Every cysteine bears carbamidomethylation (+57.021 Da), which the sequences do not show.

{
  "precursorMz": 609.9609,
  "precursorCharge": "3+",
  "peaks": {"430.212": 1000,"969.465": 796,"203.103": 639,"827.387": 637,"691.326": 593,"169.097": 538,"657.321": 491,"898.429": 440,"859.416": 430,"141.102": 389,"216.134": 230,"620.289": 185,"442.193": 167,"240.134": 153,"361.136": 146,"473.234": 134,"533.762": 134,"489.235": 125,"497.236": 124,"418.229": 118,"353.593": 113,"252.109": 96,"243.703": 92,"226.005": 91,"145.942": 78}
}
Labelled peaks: y_2 = 203.103 | y_4 = 418.229 | y_6 = 620.289 | y_7 = 691.326 | y_9 = 859.416 | y_9++ = 430.212 | b_6 = 497.236 | b_9 = 827.387 | b_10 = 898.429 | b_11 = 969.465 | b_12++ = 533.762 | y_14-H2O++ = 657.321 | int. AP-CO = 141.102 | int. AP = 169.097 | int. KS = 216.134 | int. AAP = 240.134 | int. ASDS = 361.136 | int. PAASD = 442.193
Possible sequences:
1. AAGPEAKSDAAPAASDSKPS, probable, 90%
PTMs: none
Elemental formula: C75H122N22O31
Theoretical neutral mass: 1826.8646 Da
Matched intensity: 91%
Backbone bonds with an ion: 9 of 19
Taxon: Mus musculus
Neutral mass: 1826.861 Da
Order not fixed by the main ion series: A1-A6, K7-D9, S15-D16, S17-K18, P19-S20

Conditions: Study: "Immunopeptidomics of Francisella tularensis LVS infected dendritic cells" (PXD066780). Prep note: protease digestion skipped. The spectra were recorded on Q Exactive.